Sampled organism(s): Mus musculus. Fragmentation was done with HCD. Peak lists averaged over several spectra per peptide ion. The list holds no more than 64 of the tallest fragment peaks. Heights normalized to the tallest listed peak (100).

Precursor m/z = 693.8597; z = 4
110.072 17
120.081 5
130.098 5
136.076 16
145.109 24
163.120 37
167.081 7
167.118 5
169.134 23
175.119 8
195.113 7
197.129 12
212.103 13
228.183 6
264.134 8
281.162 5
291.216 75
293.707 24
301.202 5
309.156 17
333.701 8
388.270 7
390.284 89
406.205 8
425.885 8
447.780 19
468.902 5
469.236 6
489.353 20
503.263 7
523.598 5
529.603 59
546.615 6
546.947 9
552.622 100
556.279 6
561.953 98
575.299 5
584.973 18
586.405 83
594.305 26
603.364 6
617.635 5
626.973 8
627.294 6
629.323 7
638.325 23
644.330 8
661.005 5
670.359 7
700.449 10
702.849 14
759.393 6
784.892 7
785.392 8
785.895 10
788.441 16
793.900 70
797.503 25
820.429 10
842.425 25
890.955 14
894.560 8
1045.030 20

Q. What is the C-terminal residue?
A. Lysine, i.e. K.

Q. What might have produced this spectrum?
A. [iTRAQ4plex]-TGIRTDSREDEIS[Phospho]PPPPNPVVK[iTRAQ4plex] - 0.99

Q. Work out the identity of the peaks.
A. 145.11 intact tag | 167.12 int PP-CO | 169.13 int PV-CO | 195.11 int PP | 197.13 int PV | 212.10 int PN | 291.22 y1 | 293.71 y4++ | 309.16 int PPN | 388.27 a3 | 390.28 y2 | 406.21 int PPPN | 425.89 b10+++ | 447.78 y7++ | 468.90 b11+++ | 469.24 b11+++ iso1 | 489.35 y3 | 503.26 int PPPPN | 586.41 y4 | 629.32 b10-H2O++ | 638.33 b10++ | 700.45 y5 | 702.85 b11++ | 759.39 b12++ | 788.44 b6 | 793.90 b13-H3PO4++ | 797.50 y6 | 842.43 b14-H3PO4++ | 890.96 b15-H3PO4++ | 894.56 y7 | 1045.03 b18-H3PO4++

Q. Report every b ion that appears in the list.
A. b6, b10, b11 and b12.

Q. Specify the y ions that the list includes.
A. y1, y2, y3, y4, y5, y6 and y7.